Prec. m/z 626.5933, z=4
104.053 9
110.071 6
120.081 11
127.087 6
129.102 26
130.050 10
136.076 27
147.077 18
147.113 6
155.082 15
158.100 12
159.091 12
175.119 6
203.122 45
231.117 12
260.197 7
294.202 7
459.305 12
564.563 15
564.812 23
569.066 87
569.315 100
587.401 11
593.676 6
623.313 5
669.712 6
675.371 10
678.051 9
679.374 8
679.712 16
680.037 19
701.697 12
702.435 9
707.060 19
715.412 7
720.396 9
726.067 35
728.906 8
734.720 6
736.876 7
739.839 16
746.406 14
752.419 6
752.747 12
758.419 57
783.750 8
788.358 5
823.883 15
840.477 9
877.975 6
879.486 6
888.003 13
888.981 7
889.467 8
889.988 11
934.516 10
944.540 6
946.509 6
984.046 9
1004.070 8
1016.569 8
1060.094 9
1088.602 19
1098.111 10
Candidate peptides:
1. MVPGSGSINYLRAEINVDKGKVR (strong)
Modified residues: none; Chemical formula: C108H183N33O33S; Intensity explained: 53%; Bonds covered: 10 of 22; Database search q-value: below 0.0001; Organism: Akkermansia muciniphila; Order not shown by the fragments: M1-V2, G6-S7, N9-V17, G20-V22
Ions assigned: 104.05 = imm(M), 136.08 = imm(Y), 175.12 = y1, 203.12 = a2, 231.12 = b2, 294.20 = y5++, 459.31 = y4, 569.07 = y21++++, 569.32 = y21++++ isotope, 587.40 = y5, 678.05 = y18+++, 702.44 = y6, 707.06 = y19+++, 726.07 = y20+++, 758.42 = y21+++, 879.49 = y15-NH3++, 888.00 = y15++, 944.54 = y16++, 1016.57 = y18++, 1060.09 = y19++, 1088.60 = y20++

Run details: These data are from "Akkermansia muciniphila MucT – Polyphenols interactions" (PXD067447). organism=Akkermansia muciniphila ATCC BAA-835. Sample conditions: strain: MucT (ATCC BAA-835); material: cells; medium: basal medium; treatment: vehicle control; time: 12 h. Proteins were subjected to digestion with trypsin. Setup: Orbitrap Exploris 480, HCD.